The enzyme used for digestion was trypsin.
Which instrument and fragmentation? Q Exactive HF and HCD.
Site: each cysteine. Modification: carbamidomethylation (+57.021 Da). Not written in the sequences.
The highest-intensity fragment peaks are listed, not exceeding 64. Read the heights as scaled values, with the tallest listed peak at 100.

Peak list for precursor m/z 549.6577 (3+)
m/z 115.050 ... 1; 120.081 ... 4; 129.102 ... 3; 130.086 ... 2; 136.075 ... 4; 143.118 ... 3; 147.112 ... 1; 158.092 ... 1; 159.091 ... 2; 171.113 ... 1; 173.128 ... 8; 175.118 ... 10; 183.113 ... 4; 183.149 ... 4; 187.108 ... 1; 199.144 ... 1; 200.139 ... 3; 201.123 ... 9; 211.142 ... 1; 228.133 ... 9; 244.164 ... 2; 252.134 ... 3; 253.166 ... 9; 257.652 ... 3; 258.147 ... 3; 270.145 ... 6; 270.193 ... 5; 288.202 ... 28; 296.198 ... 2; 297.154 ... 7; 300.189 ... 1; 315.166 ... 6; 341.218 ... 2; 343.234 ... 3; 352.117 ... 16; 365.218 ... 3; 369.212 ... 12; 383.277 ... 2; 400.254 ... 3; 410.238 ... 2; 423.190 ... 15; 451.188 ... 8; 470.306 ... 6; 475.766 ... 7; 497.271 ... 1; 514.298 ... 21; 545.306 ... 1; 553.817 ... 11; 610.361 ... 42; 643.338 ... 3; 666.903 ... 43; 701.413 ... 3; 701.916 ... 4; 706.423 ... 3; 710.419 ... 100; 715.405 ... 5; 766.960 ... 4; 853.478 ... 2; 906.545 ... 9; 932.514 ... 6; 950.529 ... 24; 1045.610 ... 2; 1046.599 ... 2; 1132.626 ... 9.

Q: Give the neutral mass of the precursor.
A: With 1.00728 as the proton mass, (m/z − 1.00728) × 3 = 1645.951 Da.

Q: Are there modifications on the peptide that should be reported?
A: None.

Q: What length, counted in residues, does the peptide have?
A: The peptide is 15 residues long.

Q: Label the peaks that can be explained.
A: y1 at 175.118, y2 at 288.202, y4 at 514.298, y4(2+) at 257.652, y5 at 643.338, y7 at 853.478, y8 at 950.529, y8(2+) at 475.766, y9(2+) at 553.817, y10(2+) at 610.361, y11(2+) at 666.903, y12(2+) at 710.419, y13(2+) at 766.960, b2 at 115.050, b3 at 228.133, b4 at 315.166, y1-NH3 at 158.092, y2-H2O at 270.193, y4-NH3 at 497.271, y8-H2O at 932.514, y9-NH3(2+) at 545.306, y12-H2O(2+) at 701.413, b4-H2O at 297.154, b5-H2O at 410.238, a3 at 200.139, int. GL-CO at 143.118, int. GL at 171.113, int. LS-CO at 173.128, int. LS-H2O at 183.113, int. PL-CO at 183.149, int. LS at 201.123, int. PL at 211.142, int. LIR at 383.277, int. SLIR at 470.306, y12-H2O(2+) isotope at 701.916

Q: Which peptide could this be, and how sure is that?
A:
- GGLSLIRPPLEPEIR (near certain, 99%)

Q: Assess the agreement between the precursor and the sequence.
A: Calc. m/z 549.6578, error -0.2 ppm.

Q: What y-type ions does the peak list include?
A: y1, y2, y4, y5, y7, y8, y9, y10, y11, y12 and y13.

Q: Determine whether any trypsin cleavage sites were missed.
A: Missed cleavages: none.

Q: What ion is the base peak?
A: Peak at m/z 710.419, assigned y12(2+): the last 12 residues (SLIRPPLEPEIR), charge 2+.